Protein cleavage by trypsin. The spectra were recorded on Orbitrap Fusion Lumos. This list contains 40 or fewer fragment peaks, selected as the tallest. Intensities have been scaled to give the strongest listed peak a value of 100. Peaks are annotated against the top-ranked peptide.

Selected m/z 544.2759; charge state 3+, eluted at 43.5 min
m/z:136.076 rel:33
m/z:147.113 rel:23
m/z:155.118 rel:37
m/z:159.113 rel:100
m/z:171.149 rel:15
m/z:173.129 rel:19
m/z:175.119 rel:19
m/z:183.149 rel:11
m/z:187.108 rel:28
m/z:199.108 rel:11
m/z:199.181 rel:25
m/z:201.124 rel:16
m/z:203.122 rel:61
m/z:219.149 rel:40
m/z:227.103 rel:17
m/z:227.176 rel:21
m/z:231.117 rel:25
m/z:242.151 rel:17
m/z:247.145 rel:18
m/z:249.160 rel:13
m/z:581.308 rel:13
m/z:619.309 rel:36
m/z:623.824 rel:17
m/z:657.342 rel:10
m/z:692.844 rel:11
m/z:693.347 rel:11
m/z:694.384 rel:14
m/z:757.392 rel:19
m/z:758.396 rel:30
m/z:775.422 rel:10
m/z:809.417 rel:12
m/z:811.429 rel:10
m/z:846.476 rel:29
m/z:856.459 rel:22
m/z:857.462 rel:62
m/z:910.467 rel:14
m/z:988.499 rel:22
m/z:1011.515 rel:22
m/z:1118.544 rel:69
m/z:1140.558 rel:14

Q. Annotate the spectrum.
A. 136.076 [immonium Y]; 147.113 [y1]; 219.149 [a2]; 247.145 [b2]; 581.308 [y4]; 619.309 [y10++]; 692.844 [y11++]; 693.347 [y11++ M+1]; 694.384 [y5]; 809.417 [y6]; 910.467 [y7]; 1011.515 [y8]; 1140.558 [y9]

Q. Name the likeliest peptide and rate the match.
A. VFFPETTDIYDRK
Confidence in the match: 99%

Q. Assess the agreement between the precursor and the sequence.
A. A theoretical m/z of 544.2752 puts the error at +1.2 ppm.

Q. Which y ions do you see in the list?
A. y1, y4, y5, y6, y7, y8, y9, y10 and y11.